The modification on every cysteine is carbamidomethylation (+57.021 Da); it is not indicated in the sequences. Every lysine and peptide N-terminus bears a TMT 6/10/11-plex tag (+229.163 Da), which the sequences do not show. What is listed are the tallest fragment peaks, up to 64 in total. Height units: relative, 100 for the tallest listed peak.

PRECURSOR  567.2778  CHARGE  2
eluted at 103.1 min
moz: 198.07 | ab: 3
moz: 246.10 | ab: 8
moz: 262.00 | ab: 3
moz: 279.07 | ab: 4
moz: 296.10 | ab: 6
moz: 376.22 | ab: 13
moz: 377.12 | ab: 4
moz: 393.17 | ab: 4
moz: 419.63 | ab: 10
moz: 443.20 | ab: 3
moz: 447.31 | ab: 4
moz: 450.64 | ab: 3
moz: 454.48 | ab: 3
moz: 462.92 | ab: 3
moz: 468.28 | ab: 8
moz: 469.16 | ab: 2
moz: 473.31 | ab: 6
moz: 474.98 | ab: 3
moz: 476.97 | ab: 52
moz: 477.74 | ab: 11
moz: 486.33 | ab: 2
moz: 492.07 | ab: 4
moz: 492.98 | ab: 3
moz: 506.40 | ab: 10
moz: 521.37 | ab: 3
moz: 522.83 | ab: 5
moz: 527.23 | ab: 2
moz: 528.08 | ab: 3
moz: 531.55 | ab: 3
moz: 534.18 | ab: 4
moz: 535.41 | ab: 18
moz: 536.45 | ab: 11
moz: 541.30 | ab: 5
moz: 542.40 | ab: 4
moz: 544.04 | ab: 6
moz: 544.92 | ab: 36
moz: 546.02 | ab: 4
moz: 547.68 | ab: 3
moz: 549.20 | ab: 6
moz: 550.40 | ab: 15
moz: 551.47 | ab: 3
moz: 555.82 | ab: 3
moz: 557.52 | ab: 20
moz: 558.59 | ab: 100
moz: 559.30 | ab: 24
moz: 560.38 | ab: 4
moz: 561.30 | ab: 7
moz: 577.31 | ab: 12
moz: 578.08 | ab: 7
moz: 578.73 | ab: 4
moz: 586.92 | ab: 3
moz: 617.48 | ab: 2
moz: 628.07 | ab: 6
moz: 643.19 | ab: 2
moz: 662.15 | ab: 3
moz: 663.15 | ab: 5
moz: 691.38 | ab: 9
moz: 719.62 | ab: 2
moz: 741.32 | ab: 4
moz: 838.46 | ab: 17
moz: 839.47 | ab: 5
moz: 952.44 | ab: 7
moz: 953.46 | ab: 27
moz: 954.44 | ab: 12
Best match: YLANM(+15.99)NY
Match probability: 0.99
Other contenders: n/a
Molecular formula: C48[13C]4H77N10[15N]O15S
Precursor error: -1.4 ppm
Cleavages seen: 6 of 6
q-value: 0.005
Protein: Ephrin type-A receptor 2 (EPHA2, P29317)
Observed mass: 1132.541 Da
Termini: one end was not made by the enzyme
Residues the ladder does not order: none
Assignments:
moz: 198.07 | ab: 3 | annotation: unknown
moz: 246.10 | ab: 8 | annotation: unknown
moz: 262.00 | ab: 3 | annotation: unknown
moz: 279.07 | ab: 4 | annotation: y2-NH3
moz: 296.10 | ab: 6 | annotation: y2
moz: 376.22 | ab: 13 | annotation: unknown
moz: 377.12 | ab: 4 | annotation: unknown
moz: 393.17 | ab: 4 | annotation: b1
moz: 419.63 | ab: 10 | annotation: unknown
moz: 443.20 | ab: 3 | annotation: y3
moz: 447.31 | ab: 4 | annotation: unknown
moz: 450.64 | ab: 3 | annotation: unknown
moz: 454.48 | ab: 3 | annotation: unknown
moz: 462.92 | ab: 3 | annotation: unknown
moz: 468.28 | ab: 8 | annotation: unknown
moz: 469.16 | ab: 2 | annotation: unknown
moz: 473.31 | ab: 6 | annotation: unknown
moz: 474.98 | ab: 3 | annotation: unknown
moz: 476.97 | ab: 52 | annotation: unknown
moz: 477.74 | ab: 11 | annotation: unknown
moz: 486.33 | ab: 2 | annotation: unknown
moz: 492.07 | ab: 4 | annotation: unknown
moz: 492.98 | ab: 3 | annotation: unknown
moz: 506.40 | ab: 10 | annotation: b2
moz: 521.37 | ab: 3 | annotation: unknown
moz: 522.83 | ab: 5 | annotation: unknown
moz: 527.23 | ab: 2 | annotation: unknown
moz: 528.08 | ab: 3 | annotation: unknown
moz: 531.55 | ab: 3 | annotation: unknown
moz: 534.18 | ab: 4 | annotation: unknown
moz: 535.41 | ab: 18 | annotation: unknown
moz: 536.45 | ab: 11 | annotation: unknown
moz: 541.30 | ab: 5 | annotation: unknown
moz: 542.40 | ab: 4 | annotation: unknown
moz: 544.04 | ab: 6 | annotation: unknown
moz: 544.92 | ab: 36 | annotation: unknown
moz: 546.02 | ab: 4 | annotation: unknown
moz: 547.68 | ab: 3 | annotation: unknown
moz: 549.20 | ab: 6 | annotation: unknown
moz: 550.40 | ab: 15 | annotation: unknown
moz: 551.47 | ab: 3 | annotation: unknown
moz: 555.82 | ab: 3 | annotation: unknown
moz: 557.52 | ab: 20 | annotation: unknown
moz: 558.59 | ab: 100 | annotation: prec-H2O++
moz: 559.30 | ab: 24 | annotation: b3-H2O
moz: 560.38 | ab: 4 | annotation: b3-H2O iso1
moz: 561.30 | ab: 7 | annotation: unknown
moz: 577.31 | ab: 12 | annotation: b3
moz: 578.08 | ab: 7 | annotation: unknown
moz: 578.73 | ab: 4 | annotation: unknown
moz: 586.92 | ab: 3 | annotation: unknown
moz: 617.48 | ab: 2 | annotation: unknown
moz: 628.07 | ab: 6 | annotation: unknown
moz: 643.19 | ab: 2 | annotation: unknown
moz: 662.15 | ab: 3 | annotation: unknown
moz: 663.15 | ab: 5 | annotation: unknown
moz: 691.38 | ab: 9 | annotation: b4
moz: 719.62 | ab: 2 | annotation: unknown
moz: 741.32 | ab: 4 | annotation: y6
moz: 838.46 | ab: 17 | annotation: b5
moz: 839.47 | ab: 5 | annotation: b5 iso1
moz: 952.44 | ab: 7 | annotation: b6
moz: 953.46 | ab: 27 | annotation: unknown
moz: 954.44 | ab: 12 | annotation: unknown

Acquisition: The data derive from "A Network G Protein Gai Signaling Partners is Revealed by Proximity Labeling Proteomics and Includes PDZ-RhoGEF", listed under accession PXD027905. Derived from Homo sapiens. Cleaved with trypsin. The instrument was Orbitrap Fusion, and the fragmentation method was CID. MS2 resolution: low (0.5 m/z tolerance).